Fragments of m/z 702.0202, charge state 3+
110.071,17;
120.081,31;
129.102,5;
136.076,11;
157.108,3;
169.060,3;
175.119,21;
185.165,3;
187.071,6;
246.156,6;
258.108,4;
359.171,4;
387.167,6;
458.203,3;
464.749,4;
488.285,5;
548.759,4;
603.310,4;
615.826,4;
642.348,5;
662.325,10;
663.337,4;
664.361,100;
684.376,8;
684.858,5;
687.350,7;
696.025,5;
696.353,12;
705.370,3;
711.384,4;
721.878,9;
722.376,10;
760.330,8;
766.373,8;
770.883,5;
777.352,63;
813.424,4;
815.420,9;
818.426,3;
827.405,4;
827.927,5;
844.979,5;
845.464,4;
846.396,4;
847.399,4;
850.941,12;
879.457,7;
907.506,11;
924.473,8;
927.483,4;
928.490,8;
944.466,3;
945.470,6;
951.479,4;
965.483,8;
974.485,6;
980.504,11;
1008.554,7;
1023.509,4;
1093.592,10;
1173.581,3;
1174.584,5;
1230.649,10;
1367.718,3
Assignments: y1 +R 175.12; y5 711.38; y7 +PV 907.51; y8 +T 1008.55; y10++ +YR 664.36; y11++ +D 721.88; y15++ 974.49; b5 662.33; b6 +D 777.35; b8++ +YR 548.76; b12++ 770.88; b15++ +IFE 965.48; y1-H2O 157.11; b6-NH3 760.33; b13-H2O++ 818.43; precursor-H2O+++ 696.03; precursor-NH3+++ 696.35; immonium F 120.08; immonium Y 136.08; y11++ isotope 722.38
Ranked matches:
1. RYNLDDYRTPVFIFER - probable
Modified residues: none | Chemical formula: C97H142N26O27 | Share of listed intensity explained: 57% | Cleavages seen: 8 of 15 | Order not shown by the fragments: Y2-D5, Y7-R8, P10-V11, I13-E15

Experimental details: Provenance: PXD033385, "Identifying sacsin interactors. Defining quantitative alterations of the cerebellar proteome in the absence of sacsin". Species in the dataset: Homo sapiens and Mus musculus. Recorded for this sample: strain: C57BL/6; material: cerebellum; genotype: wild type; extract: whole tissue lysate (8 M urea); method: Orbitrap Exploris 480. Cleavage enzyme: trypsin. Tandem mass spectra were obtained by HCD.